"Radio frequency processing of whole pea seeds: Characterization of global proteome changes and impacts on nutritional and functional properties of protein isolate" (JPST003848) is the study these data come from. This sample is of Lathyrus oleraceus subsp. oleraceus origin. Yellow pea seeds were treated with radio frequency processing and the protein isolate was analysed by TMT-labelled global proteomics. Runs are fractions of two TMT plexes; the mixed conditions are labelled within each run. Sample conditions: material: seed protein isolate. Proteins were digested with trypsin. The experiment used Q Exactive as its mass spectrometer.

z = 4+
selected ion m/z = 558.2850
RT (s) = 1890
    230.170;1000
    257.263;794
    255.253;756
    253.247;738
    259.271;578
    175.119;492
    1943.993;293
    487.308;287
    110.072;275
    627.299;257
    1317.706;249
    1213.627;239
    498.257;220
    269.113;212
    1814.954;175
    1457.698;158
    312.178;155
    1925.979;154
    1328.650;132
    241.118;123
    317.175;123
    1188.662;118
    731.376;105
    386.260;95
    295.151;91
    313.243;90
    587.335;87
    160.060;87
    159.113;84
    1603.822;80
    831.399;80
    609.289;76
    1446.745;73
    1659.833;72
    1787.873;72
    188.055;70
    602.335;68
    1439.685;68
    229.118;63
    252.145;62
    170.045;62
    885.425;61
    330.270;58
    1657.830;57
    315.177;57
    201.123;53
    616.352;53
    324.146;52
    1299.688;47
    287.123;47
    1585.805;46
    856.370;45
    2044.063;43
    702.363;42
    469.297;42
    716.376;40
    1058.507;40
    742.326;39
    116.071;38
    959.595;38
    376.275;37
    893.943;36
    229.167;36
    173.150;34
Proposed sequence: (tmt)-SVEK(succ)EDK(tmt)NDEWHR
Confidence: probable
PTMs: a TMT 6/10/11-plex tag on the N-terminus, succinylation on K4 and a TMT 6/10/11-plex tag on K7; Precursor mass error: +1.8 ppm; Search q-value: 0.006; Neutral mass: 2229.111 Da
Annotation: 110.072 H immonium; 175.119 y1; 230.170 tag ion; 241.118 y3-NH3++; 295.151 y2-NH3; 312.178 y2; 498.257 y3; 587.335 int DK(tmt)N; 602.335 int EDK(tmt); 609.289 y4-H2O; 627.299 y4; 702.363 int DK(tmt)ND; 716.376 int EDK(tmt)N; 742.326 y5; 856.370 y6; 1213.627 y7; 1328.650 y8; 1439.685 y9-H2O; 1457.698 y9; 1585.805 b9-H2O; 1603.822 b9